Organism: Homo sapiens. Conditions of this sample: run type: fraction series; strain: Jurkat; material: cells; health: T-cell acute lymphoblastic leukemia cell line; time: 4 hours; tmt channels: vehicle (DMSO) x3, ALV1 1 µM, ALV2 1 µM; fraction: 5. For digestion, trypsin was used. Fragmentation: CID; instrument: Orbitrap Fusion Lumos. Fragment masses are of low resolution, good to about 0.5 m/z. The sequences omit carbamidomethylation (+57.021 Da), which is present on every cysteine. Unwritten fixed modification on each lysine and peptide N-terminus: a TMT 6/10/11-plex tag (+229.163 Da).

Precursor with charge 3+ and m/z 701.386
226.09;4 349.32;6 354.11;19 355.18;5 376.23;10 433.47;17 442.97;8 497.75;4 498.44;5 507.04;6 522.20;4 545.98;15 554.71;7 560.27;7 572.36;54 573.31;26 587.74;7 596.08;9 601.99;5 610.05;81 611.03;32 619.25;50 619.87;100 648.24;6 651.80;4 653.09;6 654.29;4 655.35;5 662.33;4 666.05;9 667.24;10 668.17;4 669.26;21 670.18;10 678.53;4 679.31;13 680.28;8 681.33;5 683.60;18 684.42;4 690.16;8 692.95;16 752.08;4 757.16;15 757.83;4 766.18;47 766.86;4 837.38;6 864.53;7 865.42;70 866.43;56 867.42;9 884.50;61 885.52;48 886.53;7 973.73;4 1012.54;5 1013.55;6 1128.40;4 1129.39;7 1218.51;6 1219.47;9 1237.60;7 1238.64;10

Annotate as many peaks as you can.
y1 376.23, y3 572.36, y6 884.50, y6++ 442.97, y7 1012.54, y7++ 507.04, y9 1237.60, y9++ 619.25, b3 560.27, b4++ 349.32, b6 865.42, b6++ 433.47, b8++ 545.98, b9 1218.51, b9++ 610.05, b12++ 766.18, b4-H2O 679.31, b11-H2O++ 692.95, a4 669.26, y3 isotope 573.31

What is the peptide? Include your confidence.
{"ENSHPAPQQPSQPVK": "99%"}

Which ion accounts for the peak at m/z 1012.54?
The peak at m/z 1012.54 is assigned to y7, which represents the last 7 residues (QPSQPVK), charge 1+.

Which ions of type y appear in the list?
y1, y3, y6, y7 and y9.

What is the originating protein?
Treslin (TICRR, Q7Z2Z1), residues 889 to 903.

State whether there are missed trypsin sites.
None.